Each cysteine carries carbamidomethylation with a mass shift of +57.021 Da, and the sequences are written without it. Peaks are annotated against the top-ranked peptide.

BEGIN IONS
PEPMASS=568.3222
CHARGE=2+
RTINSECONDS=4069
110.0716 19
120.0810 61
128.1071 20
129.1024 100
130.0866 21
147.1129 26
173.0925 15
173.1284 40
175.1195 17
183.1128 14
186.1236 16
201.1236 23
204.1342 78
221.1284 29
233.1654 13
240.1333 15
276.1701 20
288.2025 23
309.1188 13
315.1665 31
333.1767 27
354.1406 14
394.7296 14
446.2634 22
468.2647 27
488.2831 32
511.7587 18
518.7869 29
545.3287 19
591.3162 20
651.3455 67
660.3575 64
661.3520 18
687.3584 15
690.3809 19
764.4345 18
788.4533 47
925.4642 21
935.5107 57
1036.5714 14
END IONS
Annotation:
ion	m/z
imm(F)	120.0810
y1-H2O	129.1024
y1-NH3	130.0866
y1	147.1129
a2	173.1284
b2-H2O	183.1128
y2-H2O	186.1236
b2	201.1236
y2	204.1342
internal FK	276.1701
y3-H2O	315.1665
y3	333.1767
y7²⁺	394.7296
y4	446.2634
y8²⁺	468.2647
y9²⁺	518.7869
y5	545.3287
b5	591.3162
y6	660.3575
b6	690.3809
y7	788.4533
y8	935.5107
y9	1036.5714
Suggested sequence: VTFKDVIEGK
Probability correct: 0.99
Close rivals: none close
Calculated mass: 1134.6285 Da | Precursor error: +1.2 ppm | Explained intensity: 68% | Cleavages seen: 9 of 9 | Observed mass: 1134.630 Da | Residues whose order the peaks leave open: none

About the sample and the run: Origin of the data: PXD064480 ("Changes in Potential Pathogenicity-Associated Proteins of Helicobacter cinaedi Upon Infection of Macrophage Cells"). Source species: Helicobacter cinaedi CCUG 18818 = ATCC BAA-847. Experimental condition: strain: ATCC BAA-847. Cleaved with trypsin. Note that the instrument was Q Exactive HF.